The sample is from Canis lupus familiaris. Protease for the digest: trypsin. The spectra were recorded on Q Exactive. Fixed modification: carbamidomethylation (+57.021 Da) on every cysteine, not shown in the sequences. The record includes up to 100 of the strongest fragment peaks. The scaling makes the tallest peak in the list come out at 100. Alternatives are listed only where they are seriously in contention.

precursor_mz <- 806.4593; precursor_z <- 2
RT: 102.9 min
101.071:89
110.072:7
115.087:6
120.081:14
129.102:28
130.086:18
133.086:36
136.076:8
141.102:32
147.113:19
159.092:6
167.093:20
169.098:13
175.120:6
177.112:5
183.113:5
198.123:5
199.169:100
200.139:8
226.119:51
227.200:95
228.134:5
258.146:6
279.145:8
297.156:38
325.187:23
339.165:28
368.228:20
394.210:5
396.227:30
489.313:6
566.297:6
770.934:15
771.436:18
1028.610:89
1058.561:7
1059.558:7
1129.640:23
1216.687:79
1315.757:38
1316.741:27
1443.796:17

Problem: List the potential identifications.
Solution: APQVSTPTLVEVSRK
Match confidence: firm, 99%

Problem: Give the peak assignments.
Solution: imm Q at 101.071; y1-H2O at 129.102; y1-NH3 at 130.086; a2 at 141.102; y1 at 147.113; b2 at 169.098; internal-PQ-CO at 198.123; internal-QV-CO at 200.139; internal-PQ at 226.119; internal-QV at 228.134; b3-H2O at 279.145; b3 at 297.156; internal-PQV at 325.187; a4 at 368.228; b4 at 396.227; y4 at 489.313; b6-H2O at 566.297; y14^2 at 770.934; y14^2 isotope at 771.436; y9 at 1028.610; y10 at 1129.640; y11 at 1216.687; y12 at 1315.757; y13 at 1443.796

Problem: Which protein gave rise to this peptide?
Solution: Albumin (ALB, P49822), residues 439 to 453.